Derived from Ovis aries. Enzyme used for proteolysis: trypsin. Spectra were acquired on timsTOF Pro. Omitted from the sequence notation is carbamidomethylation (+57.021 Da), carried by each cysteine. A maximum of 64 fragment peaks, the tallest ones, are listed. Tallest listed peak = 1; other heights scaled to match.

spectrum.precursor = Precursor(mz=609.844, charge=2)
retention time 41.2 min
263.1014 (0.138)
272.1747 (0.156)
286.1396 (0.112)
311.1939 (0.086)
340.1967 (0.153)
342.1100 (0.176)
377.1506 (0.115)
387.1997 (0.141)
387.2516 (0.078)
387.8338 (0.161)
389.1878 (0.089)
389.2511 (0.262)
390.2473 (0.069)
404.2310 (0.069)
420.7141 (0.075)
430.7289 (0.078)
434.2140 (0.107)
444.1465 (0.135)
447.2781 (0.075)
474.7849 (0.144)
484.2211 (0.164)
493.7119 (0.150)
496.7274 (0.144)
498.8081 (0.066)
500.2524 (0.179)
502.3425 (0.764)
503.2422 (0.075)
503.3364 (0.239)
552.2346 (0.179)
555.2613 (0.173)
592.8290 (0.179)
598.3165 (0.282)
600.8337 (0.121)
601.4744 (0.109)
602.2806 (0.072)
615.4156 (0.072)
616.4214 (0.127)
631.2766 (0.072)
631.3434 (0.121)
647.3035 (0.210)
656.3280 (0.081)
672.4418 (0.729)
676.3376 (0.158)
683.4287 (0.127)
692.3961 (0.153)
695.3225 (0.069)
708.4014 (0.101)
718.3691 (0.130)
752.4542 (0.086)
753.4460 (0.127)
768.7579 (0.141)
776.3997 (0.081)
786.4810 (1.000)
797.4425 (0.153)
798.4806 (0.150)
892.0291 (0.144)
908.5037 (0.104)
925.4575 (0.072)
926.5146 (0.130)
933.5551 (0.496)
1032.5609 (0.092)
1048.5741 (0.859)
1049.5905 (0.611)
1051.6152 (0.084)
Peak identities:
389.2511	y3 +TIR
502.3425	y4 +L
615.4156	y5 +I
672.4418	y6 +G
786.4810	y7 +N
933.5551	y8 +F
1048.5741	y9 +D
286.1396	b3 +AVD
600.8337	precursor-18^2
Sequence: AVDFNGILTIR
Assignment confidence: 0.99
Modifications: none
Chemical formula: C55H91N15O16
Monoisotopic mass: 1217.6768 Da
Explained intensity: 37%
Bond coverage: 7 of 10
Measured neutral mass: 1217.673 Da
Stretches of unproven order: A1-V2, T9-R11